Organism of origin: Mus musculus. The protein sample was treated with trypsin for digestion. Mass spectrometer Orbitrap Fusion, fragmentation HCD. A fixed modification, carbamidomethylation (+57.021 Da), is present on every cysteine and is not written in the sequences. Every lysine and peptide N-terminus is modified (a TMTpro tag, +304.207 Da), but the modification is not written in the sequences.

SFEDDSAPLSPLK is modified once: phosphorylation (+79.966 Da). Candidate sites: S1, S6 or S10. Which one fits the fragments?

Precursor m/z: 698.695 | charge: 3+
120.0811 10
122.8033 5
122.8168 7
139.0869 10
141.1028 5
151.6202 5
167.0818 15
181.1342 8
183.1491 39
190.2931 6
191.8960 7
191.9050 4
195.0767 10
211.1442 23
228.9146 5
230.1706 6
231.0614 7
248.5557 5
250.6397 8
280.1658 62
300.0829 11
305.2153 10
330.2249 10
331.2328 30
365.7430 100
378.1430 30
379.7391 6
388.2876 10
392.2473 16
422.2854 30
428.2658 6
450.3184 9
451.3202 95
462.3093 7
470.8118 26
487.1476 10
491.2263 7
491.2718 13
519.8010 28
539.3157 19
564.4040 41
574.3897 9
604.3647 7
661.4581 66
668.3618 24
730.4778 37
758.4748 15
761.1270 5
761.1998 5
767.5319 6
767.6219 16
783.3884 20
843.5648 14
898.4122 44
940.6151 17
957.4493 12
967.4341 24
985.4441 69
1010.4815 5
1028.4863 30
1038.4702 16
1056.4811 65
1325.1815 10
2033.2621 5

For y6²⁺ at 519.8010, b6 at 985.4441 and b7 at 1056.4811, S10 gives a match and placement on S6 gives none. Ion evidence (b5 at 898.4122, b6 at 985.4441 and b7 at 1056.4811) fits S10, not S1. Site assignment: S10 (SFEDDSAPLS[+79.9663]PLK).

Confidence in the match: near certain
Peak assignments: immonium F = 120.0811; int PL-CO = 183.1491; int PL = 211.1442; int DD = 231.0614; cleaved tag = 305.2153; y3²⁺ = 331.2328; y4-H3PO4²⁺ = 365.7430; int PLS[+79.9663] = 378.1430; b1 = 392.2473; y5-H3PO4²⁺ = 422.2854; y1 = 451.3202; y6-H3PO4²⁺ = 470.8118; int LS[+79.9663]PL = 491.2263; y6²⁺ = 519.8010; b2 = 539.3157; y2 = 564.4040; y3 = 661.4581; b3 = 668.3618; y4-H3PO4 = 730.4778; b4 = 783.3884; y5-H3PO4 = 843.5648; b5 = 898.4122; y6-H3PO4 = 940.6151; a6 = 957.4493; b6-H2O = 967.4341; b6 = 985.4441; a7 = 1028.4863; b7-H2O = 1038.4702; b7 = 1056.4811